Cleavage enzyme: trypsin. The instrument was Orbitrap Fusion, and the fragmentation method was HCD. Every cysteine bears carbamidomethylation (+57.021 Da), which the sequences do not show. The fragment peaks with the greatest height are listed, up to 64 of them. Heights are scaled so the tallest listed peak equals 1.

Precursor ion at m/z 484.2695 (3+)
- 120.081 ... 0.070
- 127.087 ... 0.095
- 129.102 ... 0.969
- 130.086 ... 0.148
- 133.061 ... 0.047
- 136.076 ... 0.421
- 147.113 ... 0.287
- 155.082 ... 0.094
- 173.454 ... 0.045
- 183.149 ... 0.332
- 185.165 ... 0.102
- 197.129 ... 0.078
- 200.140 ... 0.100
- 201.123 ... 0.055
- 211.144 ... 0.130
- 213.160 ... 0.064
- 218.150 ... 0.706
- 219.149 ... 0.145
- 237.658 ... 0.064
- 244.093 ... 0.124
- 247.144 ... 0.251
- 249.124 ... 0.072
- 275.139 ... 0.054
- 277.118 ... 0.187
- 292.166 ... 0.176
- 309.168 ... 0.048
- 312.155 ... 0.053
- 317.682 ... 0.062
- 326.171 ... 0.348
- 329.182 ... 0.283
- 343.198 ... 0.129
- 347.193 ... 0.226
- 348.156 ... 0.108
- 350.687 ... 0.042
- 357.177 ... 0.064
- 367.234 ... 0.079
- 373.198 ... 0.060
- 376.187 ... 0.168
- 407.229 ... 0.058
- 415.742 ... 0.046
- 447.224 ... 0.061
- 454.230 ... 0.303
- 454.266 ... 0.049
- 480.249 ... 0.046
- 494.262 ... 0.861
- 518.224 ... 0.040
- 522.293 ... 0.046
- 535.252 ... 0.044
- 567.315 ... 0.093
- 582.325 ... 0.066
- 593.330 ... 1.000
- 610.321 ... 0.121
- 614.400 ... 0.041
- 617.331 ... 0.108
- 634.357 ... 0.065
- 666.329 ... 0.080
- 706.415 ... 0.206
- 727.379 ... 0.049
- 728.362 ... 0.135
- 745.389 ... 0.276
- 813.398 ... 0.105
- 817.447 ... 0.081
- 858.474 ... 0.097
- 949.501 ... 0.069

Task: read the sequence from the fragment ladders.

The precursor ion (m/z 484.2695, charge 3+) has a neutral mass of 1449.787 Da.

y ladder from the C-terminus, baseline water + proton = 19.018:
y1 147.113: +128.095 = K
y2 218.150: +71.037 = A
y3 347.193: +129.043 = E
y4 494.262: +147.069 = F
y5 593.330: +99.068 = V
y6 706.415: +113.085 = L/I
y8 949.501: +243.086 = possibly D + Q, or E + N, or G + W
From: last y ion; to: whole peptide (MH+); difference: 501.29 = an unassigned stretch

For the b series, read from the N-terminus and start from a proton (1.007):
b2 292.166: +291.159 = possibly K + Y
b ion 617.331: +325.165 = an unassigned stretch
b ion 745.389: +128.058 = Q
b ion 858.474: +113.085 = L/I

Given the precursor mass, the b ion at 292.166 and the y ion at 949.501 break bonds that are 210.13 apart: possibly L/I + P
Given the precursor mass, the b ion at 617.331 and the y ion at 949.501 break bonds that are 115.03 apart: D

Reading, N- to C-terminus: [gap 291.159][gap 210.13]DQLVFEAK (unresolved stretches are given as masses). Mass does not tell L from I, so L stands for either.

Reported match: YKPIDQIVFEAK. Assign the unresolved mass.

- YK: calculated 291.158, observed 291.159
- PI: calculated 210.137, observed 210.13
Calculated mass 1449.787 Da; observed 1449.787 Da.

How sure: secure, 99%
Peak identities: y1 +K at 147.113, y2 +A at 218.150, y3 +E at 347.193, y4 +F at 494.262, y5 +V at 593.330, y6 +I at 706.415, y8 +DQ at 949.501, b2 +YK at 292.166, b5 +PID at 617.331, b5^2 at 309.168, b6 +Q at 745.389, b6^2 at 373.198, b7 +I at 858.474, y1-H2O at 129.102, y1-NH3 at 130.086, y2-H2O at 200.140, y2-NH3 at 201.123, y3-H2O at 329.182, y7-NH3 at 817.447, b2-NH3 at 275.139, b6-H2O at 727.379, b6-NH3 at 728.362, int(PI-CO) at 183.149, int(IV-CO) at 185.165, int(PI) at 211.144, int(IV) at 213.160, int(VF-CO) at 219.149, int(DQ) at 244.093, int(VF) at 247.144, int(FE-CO) at 249.124, int(FE) at 277.118, int(PID) at 326.171, int(FEA) at 348.156, int(IDQ) at 357.177, int(VFE) at 376.187, int(VFEA) at 447.224, int(PIDQ) at 454.230, int(KPID) at 454.266, int(PIDQI) at 567.315, immonium F at 120.081, immonium Y at 136.076